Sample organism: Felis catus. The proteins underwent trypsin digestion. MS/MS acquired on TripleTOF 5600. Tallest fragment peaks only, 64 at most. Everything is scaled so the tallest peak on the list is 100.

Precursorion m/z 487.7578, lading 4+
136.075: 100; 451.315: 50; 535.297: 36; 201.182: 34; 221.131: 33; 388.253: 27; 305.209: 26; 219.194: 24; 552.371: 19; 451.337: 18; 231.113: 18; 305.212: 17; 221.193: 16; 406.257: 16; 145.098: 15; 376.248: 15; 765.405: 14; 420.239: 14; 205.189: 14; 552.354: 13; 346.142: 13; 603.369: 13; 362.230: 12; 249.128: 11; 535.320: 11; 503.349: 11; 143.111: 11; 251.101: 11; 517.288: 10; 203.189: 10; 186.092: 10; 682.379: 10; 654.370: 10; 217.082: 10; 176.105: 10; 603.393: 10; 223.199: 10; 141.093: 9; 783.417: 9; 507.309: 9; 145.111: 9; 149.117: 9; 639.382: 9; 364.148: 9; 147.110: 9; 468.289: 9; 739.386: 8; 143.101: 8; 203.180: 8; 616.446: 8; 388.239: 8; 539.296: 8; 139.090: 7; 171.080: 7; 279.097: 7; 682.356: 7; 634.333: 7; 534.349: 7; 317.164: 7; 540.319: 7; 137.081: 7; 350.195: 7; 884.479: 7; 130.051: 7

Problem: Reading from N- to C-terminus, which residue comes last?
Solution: Lysine, K.

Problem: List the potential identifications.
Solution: (+304.21)-TEFTFTDYSTK(+304.21), probability 99%

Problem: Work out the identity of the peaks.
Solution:
136.075	imm(Y)
305.212	intact tag
364.148	internal FTD
406.257	b1
451.315	y1
507.309	a2
517.288	b2-H2O
534.349	y2-H2O
535.297	b2
552.371	y2
654.370	a3
682.379	b3
765.405	b4-H2O
783.417	b4

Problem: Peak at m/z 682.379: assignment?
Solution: It is b3 at m/z 682.379: the first 3 residues (TEF), charge 1+.

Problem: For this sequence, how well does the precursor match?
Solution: The calculated m/z comes out at 487.7594, for an error of -3.4 ppm.